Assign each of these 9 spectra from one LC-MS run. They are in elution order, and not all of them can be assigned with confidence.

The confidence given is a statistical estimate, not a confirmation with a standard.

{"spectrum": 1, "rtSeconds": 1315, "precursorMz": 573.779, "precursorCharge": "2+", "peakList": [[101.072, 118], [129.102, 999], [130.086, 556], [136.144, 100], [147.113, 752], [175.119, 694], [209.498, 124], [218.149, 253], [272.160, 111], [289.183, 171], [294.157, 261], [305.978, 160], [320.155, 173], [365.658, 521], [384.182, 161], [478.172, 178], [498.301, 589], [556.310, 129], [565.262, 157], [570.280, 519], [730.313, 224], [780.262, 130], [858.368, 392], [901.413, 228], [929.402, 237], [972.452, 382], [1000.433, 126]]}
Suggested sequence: [Delta:H(2)C(2)]-RAMANC[Carbamidomethyl]QAAK, fair
Measured neutral mass: 1145.543 Da
Annotation:
mz,ion
147.113,y1
218.149,y2
289.183,y3
570.280,b5
730.313,b6
365.658,b6^2+
858.368,b7
929.402,b8
1000.433,b9
129.102,y1-H2O
130.086,y1-NH3
272.160,y3-NH3
901.413,a8
972.452,a9
565.262,prec-NH3^2+
101.072,imm(Q)

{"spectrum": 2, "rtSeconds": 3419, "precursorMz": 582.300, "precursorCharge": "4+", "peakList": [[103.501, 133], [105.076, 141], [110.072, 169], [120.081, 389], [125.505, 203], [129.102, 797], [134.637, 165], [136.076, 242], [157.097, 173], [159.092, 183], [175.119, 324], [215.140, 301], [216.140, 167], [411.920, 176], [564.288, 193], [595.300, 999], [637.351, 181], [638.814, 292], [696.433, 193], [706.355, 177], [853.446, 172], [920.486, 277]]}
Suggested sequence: ISTKFEFVPSPGNHFIWYR via the M+1 peak, good
Bond coverage: 5 of 18
Protein match: Mitochondrial chaperone BCS1 (BCS1L, Q9Y276)
Measured neutral mass: 2325.171 Da (M+1 peak)
Annotation:
mz,ion
175.119,y1
637.351,y4
595.300,y9^2+
638.814,y10^2+
853.446,b7
110.072,imm(H)
120.081,imm(F)
136.076,imm(Y)
159.092,imm(W)

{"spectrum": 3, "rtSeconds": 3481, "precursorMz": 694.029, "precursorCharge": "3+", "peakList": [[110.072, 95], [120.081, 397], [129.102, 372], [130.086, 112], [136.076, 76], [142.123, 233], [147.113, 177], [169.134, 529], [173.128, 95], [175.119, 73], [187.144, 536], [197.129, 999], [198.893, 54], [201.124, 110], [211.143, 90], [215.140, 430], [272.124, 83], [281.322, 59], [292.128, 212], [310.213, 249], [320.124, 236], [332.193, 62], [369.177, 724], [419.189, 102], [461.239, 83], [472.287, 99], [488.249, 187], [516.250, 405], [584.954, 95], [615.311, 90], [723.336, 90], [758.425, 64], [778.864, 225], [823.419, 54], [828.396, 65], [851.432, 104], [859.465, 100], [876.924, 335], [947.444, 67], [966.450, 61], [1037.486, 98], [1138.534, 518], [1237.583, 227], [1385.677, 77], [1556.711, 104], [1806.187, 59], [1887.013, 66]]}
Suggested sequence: ITLPVD[Carbamidomethyl]FVTADKFDENAK, fair
Measured neutral mass: 2079.065 Da
Annotation:
mz,ion
147.113,y1
332.193,y3
461.239,y4
723.336,y6
851.432,y7
966.450,y8
1037.486,y9
1138.534,y10
1237.583,y11
1556.711,y13
778.864,y13^2+
828.396,y14^2+
876.924,y15^2+
584.954,y15^3+
215.140,b2
129.102,y1-H2O
130.086,y1-NH3
201.124,y2-NH3
197.129,b2-H2O
310.213,b3-H2O
187.144,a2
211.143,internal LP
272.124,internal VD[Carbamidomethyl]
292.128,internal D[Carbamidomethyl]F-CO
320.124,internal D[Carbamidomethyl]F
369.177,internal PVD[Carbamidomethyl]
419.189,internal VD[Carbamidomethyl]F
615.311,internal PVD[Carbamidomethyl]FV
120.081,imm(F)

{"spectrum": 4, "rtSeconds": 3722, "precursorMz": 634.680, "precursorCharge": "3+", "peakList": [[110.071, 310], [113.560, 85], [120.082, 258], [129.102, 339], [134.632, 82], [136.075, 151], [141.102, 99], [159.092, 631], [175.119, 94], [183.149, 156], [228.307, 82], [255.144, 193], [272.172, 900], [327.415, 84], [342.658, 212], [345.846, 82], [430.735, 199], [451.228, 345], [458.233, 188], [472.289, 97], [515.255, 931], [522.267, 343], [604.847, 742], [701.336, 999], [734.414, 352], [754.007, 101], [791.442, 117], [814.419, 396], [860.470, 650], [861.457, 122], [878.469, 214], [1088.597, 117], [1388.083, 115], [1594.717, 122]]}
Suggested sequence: [Acetyl]-ASLHALVGSPIIWGGEPR, fair
Measured neutral mass: 1901.018 Da
Annotation:
mz,ion
175.119,y1
272.172,y2
458.233,y4
515.255,y5
701.336,y6
814.419,y7
451.228,b4
522.267,b5
734.414,b7
791.442,b8
878.469,b9
1088.597,b11
255.144,y2-NH3
342.658,y6-NH3^2+
860.470,b9-H2O
430.735,b9-H2O^2+
110.071,imm(H)
159.092,imm(W)

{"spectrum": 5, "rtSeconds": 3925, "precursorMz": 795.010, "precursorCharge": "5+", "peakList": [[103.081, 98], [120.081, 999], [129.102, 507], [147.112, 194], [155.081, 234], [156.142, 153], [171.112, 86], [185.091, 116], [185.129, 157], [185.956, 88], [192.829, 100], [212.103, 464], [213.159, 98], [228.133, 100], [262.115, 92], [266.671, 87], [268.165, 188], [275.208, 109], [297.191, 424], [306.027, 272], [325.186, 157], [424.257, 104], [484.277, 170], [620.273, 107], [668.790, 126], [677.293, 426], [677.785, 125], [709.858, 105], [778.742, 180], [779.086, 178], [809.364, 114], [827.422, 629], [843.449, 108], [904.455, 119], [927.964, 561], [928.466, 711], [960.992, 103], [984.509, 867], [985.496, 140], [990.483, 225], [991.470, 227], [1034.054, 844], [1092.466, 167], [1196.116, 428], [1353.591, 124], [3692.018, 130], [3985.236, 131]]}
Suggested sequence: DPNPMHIDATFNIIGPGIVLSNPDRPC[Carbamidomethyl]HQIDLFKK via the M+1 peak, good
Bond coverage: 11 of 34
Protein match: Glycine amidinotransferase, mitochondrial (GATM, P50440)
Measured neutral mass: 3970.014 Da (M+1 peak)
Annotation:
mz,ion
147.112,y1
275.208,y2
827.422,y13^2+
927.964,y15^2+
984.509,y16^2+
1034.054,y17^2+
778.742,y20^3+
1196.116,y21^2+
1092.466,b10
620.273,b11^2+
1353.591,b12
677.293,b12^2+
129.102,y1-H2O
668.790,b12-NH3^2+
185.091,a2
155.081,internal GP
171.112,internal IG
212.103,internal PN
213.159,internal IV
228.133,internal NI
262.115,internal FN
268.165,internal IGP
325.186,internal IGPG
120.081,imm(F)
928.466,y15^2+ iso1

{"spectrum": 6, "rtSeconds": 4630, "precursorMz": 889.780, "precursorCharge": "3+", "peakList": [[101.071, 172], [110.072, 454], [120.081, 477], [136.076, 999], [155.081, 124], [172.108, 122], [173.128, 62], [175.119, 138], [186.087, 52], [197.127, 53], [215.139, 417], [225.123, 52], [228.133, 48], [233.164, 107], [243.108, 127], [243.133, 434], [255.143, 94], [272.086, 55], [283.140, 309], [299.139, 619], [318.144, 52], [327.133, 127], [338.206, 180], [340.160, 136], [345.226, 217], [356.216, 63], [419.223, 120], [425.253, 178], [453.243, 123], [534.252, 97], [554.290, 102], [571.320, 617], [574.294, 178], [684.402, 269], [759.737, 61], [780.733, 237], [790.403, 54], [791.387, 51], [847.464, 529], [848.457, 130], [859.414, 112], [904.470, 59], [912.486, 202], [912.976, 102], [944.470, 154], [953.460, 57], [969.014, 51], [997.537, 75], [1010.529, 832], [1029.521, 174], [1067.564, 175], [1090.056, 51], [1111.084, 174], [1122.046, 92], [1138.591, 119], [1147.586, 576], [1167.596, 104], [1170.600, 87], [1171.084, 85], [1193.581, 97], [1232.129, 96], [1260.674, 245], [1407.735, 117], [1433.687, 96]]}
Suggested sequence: YYPGQGLGLM[Oxidation]YFIHYYLPEGLR via the M+1 peak, good
Bond coverage: 13 of 21
Protein match: 11-beta-hydroxysteroid dehydrogenase type 2 (HSD11B2, P80365)
Measured neutral mass: 2666.318 Da (M+1 peak)
Annotation:
mz,ion
175.119,y1
345.226,y3
571.320,y5
684.402,y6
847.464,y7
1010.529,y8
1147.586,y9
574.294,y9^2+
1260.674,y10
1407.735,y11
859.414,y13^2+
944.470,y15^2+
1029.521,y17^2+
1170.600,y20^2+
780.733,y20^3+
327.133,b2
554.290,y5-NH3
1138.591,y20-CH4SO^2+
299.139,a2
155.081,internal PG
186.087,internal GQ
228.133,internal GLG
243.108,internal GQG
283.140,internal PGQ
318.144,internal YPG
340.160,internal PGQG
453.243,internal PGQGL
101.071,imm(Q)
110.072,imm(H)
120.081,imm(F)
136.076,imm(Y)

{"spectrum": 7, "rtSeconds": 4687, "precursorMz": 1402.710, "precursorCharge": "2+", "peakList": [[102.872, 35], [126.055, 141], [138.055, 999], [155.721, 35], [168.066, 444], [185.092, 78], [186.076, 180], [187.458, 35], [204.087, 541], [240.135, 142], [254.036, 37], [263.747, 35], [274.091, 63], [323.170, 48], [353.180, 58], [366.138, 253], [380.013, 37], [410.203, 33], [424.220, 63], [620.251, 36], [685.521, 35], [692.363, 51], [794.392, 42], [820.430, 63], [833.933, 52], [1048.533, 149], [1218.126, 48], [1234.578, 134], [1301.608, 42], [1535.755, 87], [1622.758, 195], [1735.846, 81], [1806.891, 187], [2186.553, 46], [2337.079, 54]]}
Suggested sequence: NAPSPAATSSIAISGMIADEVQQRFEL via the M+1 peak, good
Bond coverage: 8 of 26
Protein match: L-2-hydroxyglutarate dehydrogenase, mitochondrial (L2HGDH, Q9H9P8)
Measured neutral mass: 2803.405 Da (M+1 peak)
Annotation:
mz,ion
692.363,y5
820.430,y6
1048.533,y8
1234.578,y10
1535.755,y13
1622.758,y14
1735.846,y15
1806.891,y16

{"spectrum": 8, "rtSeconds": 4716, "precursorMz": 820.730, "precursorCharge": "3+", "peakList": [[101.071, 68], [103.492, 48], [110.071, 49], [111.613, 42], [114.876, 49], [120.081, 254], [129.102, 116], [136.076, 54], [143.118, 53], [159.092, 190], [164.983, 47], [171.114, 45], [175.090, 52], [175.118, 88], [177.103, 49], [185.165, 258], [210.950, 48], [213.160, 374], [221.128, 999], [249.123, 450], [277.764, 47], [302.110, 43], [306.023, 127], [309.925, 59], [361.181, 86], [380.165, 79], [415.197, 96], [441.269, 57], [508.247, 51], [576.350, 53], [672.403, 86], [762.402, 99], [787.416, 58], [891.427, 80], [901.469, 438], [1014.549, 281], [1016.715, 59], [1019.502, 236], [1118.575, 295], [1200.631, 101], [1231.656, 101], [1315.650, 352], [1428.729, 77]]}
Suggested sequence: TFMASEFLDWLVQEGEATTRK via the M+1 peak, good
Bond coverage: 7 of 20
Protein match: DEP domain-containing mTOR-interacting protein (DEPTOR, Q8TB45)
Measured neutral mass: 2459.168 Da (M+1 peak)
Annotation:
mz,ion
576.350,y5
762.402,y7
1019.502,y9
1118.575,y10
1231.656,y11
249.123,b2
380.165,b3
129.102,y1-H2O
221.128,a2
185.165,internal LV-CO
213.160,internal LV
302.110,internal DW
415.197,internal LDW
101.071,imm(Q)
120.081,imm(F)
159.092,imm(W)

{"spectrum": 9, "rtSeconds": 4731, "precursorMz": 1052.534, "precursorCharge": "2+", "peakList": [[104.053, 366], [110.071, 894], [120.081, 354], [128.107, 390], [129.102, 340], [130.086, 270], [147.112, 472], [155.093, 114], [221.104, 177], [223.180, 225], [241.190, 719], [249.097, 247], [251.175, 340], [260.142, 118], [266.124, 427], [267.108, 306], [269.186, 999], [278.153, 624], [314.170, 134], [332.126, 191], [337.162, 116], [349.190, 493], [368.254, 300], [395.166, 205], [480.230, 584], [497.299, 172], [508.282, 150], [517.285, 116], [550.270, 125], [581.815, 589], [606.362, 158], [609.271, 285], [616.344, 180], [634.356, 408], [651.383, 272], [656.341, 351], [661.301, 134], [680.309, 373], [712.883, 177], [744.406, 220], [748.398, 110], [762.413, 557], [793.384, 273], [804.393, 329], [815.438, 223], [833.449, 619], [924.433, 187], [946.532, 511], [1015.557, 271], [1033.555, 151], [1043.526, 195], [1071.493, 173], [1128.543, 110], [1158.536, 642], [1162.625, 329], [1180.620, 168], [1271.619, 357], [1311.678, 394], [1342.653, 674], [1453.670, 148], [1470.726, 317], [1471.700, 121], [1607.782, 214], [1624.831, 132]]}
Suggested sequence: [Acetyl]-LLVEHQAISFMLAEMAMK, fair
Measured neutral mass: 2103.053 Da
Annotation:
mz,ion
147.112,y1
278.153,y2
349.190,y3
480.230,y4
609.271,y5
680.309,y6
793.384,y7
924.433,y8
1071.493,y9
1158.536,y10
1271.619,y11
1342.653,y12
1470.726,y13
1607.782,y14
804.393,y14^2+
269.186,b2
368.254,b3
497.299,b4
634.356,b5
762.413,b6
833.449,b7
946.532,b8
1033.555,b9
517.285,b9^2+
1180.620,b10
1311.678,b11
656.341,b11^2+
712.883,b12^2+
748.398,b13^2+
1624.831,b14
129.102,y1-H2O
130.086,y1-NH3
260.142,y2-H2O
1453.670,y13-NH3
251.175,b2-H2O
616.344,b5-H2O
744.406,b6-H2O
815.438,b7-H2O
1015.557,b9-H2O
508.282,b9-H2O^2+
1162.625,b10-H2O
581.815,b10-H2O^2+
128.107,a1
241.190,a2
606.362,a5
1043.526,prec-H2O^2+
249.097,internal EH-H2O
266.124,internal HQ
267.108,internal EH
314.170,internal LAE
332.126,internal AEM
337.162,internal HQA
395.166,internal EHQ
104.053,imm(M)
110.071,imm(H)
120.081,imm(F)

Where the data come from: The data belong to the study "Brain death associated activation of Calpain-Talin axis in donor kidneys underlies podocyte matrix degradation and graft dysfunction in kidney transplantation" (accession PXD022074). The analysed material came from Homo sapiens. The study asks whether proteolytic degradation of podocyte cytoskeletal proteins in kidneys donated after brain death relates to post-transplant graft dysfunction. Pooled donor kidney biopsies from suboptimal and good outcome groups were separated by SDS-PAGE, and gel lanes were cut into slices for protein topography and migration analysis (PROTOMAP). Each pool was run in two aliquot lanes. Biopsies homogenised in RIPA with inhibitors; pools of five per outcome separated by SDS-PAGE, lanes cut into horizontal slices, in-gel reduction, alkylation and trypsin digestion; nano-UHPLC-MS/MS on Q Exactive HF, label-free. Sample details: run type: fraction series; material: kidney cortex biopsy, pooled; fraction: gel slice 15. Protein cleavage by trypsin. The data come from Q Exactive HF.